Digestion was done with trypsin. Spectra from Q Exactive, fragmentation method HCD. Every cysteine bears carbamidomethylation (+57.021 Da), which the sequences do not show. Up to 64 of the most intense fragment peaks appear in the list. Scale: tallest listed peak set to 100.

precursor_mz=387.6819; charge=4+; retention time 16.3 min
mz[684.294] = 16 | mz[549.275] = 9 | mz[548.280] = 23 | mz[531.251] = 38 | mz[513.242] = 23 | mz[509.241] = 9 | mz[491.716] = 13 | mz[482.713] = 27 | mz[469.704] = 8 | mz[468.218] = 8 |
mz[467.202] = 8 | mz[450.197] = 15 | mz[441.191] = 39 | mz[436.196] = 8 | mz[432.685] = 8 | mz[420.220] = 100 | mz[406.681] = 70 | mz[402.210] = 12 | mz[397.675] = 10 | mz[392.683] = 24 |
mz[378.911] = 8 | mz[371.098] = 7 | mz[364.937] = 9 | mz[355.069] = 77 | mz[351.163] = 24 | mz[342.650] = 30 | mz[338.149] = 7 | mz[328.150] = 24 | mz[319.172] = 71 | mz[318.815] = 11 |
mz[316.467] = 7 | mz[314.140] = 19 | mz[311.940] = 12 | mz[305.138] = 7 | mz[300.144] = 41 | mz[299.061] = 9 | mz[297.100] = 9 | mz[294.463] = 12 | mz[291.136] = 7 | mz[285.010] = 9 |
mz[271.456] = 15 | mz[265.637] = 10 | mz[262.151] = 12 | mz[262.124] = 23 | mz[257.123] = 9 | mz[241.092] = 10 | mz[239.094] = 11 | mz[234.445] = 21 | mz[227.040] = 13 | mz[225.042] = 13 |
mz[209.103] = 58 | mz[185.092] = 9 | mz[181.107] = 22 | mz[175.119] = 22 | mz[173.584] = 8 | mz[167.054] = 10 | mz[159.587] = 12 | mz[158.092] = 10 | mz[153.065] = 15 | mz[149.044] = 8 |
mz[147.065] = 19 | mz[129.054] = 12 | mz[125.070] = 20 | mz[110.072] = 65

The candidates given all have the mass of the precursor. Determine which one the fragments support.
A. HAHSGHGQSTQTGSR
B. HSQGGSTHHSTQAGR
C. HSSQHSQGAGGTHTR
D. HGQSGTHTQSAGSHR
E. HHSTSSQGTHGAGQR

The answer is A.

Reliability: high
Peak assignments: H immonium = 110.072 | y1-NH3 = 158.092 | b3²⁺ = 173.584 | y1 = 175.119 | a2 = 181.107 | b2 = 209.103 | y2 = 262.151 | y5-H2O²⁺ = 265.637 | b8³⁺ = 271.456 | b6-H2O²⁺ = 305.138 | b6²⁺ = 314.140 | y3 = 319.172 | b3-H2O = 328.150 | b7²⁺ = 342.650 | b8-H2O²⁺ = 397.675 | y4-H2O = 402.210 | b8²⁺ = 406.681 | y4 = 420.220 | b9-H2O²⁺ = 441.191 | b9²⁺ = 450.197 | b10-H2O²⁺ = 491.716 | y5-NH3 = 531.251 | y5 = 548.280 | b7 = 684.294